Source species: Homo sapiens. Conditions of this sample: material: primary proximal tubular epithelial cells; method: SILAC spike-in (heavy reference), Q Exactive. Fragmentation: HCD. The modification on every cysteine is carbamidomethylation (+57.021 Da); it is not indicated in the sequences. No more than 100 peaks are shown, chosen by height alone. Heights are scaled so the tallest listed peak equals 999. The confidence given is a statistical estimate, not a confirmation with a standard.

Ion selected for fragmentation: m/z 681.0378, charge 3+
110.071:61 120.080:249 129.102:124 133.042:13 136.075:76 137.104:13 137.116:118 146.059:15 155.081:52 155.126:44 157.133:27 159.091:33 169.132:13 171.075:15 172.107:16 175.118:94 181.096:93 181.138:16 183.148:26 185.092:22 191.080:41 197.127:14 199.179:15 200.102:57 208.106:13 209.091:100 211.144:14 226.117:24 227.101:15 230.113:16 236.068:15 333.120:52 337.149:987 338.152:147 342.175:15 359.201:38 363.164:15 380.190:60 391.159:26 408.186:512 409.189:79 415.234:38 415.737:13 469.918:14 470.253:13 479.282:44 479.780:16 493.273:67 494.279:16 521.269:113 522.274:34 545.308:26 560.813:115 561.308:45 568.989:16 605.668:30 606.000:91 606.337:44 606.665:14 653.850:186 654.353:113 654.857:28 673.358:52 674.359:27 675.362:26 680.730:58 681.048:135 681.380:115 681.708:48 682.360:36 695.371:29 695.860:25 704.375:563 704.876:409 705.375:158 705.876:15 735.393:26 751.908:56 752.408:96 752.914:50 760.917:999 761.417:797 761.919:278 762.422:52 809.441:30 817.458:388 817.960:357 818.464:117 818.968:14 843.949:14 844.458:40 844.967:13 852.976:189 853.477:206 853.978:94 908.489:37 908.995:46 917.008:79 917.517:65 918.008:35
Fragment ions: immonium Y (136.075), immonium W (159.091), int QA-CO (172.107), y1 (175.118), a2 (181.096), int LP-CO (183.148), int PS (185.092), b2-H2O (191.080), int QA (200.102), b2 (209.091), int LP (211.144), int PQ (226.117), b3 (337.149), b3 iso1 (338.152), y3-NH3 (342.175), y3 (359.201), a4 (380.190), b4-NH3 (391.159), b4 (408.186), b4 iso1 (409.189), y8(2+) (415.234), y8(2+) iso1 (415.737), y9(2+) (479.282), y9(2+) iso1 (479.780), a5 (493.273), a5 iso1 (494.279), b5 (521.269), b5 iso1 (522.274), y10(2+) (560.813), y15(3+) (568.989), y11(2+) (653.850), y11(2+) iso1 (654.353), y11(2+) iso2 (654.857), y7 (673.358), y7 iso1 (674.359), y12-H2O(2+) (695.371), y12-NH3(2+) (695.860), y12(2+) (704.375), y12(2+) iso1 (704.876), y12(2+) iso2 (705.375), y12(2+) iso3 (705.876), b7 (735.393), y13-H2O(2+) (751.908), y13-NH3(2+) (752.408), y13-NH3(2+) iso1 (752.914), y13(2+) (760.917), y13(2+) iso1 (761.417), y13(2+) iso2 (761.919), y13(2+) iso3 (762.422), y14(2+) (817.458), y14(2+) iso1 (817.960), y14(2+) iso2 (818.464), y14(2+) iso3 (818.968), y15-NH3(2+) (844.458), y15-NH3(2+) iso1 (844.967), y15(2+) (852.976), y15(2+) iso1 (853.477), y15(2+) iso2 (853.978), y16-NH3(2+) (908.489), y16-NH3(2+) iso1 (908.995), y16(2+) (917.008), y16(2+) iso1 (917.517)
Assignment: (pyro)-QPQAIITWYKRGGSLPSR
Confidence: very high
Runners-up: none
Molecular formula: C93H145N27O25
Monoisotopic mass: 2040.0905 Da
Precursor error: +0.5 ppm
Explained intensity: 84%
Cleavages seen: 12 of 17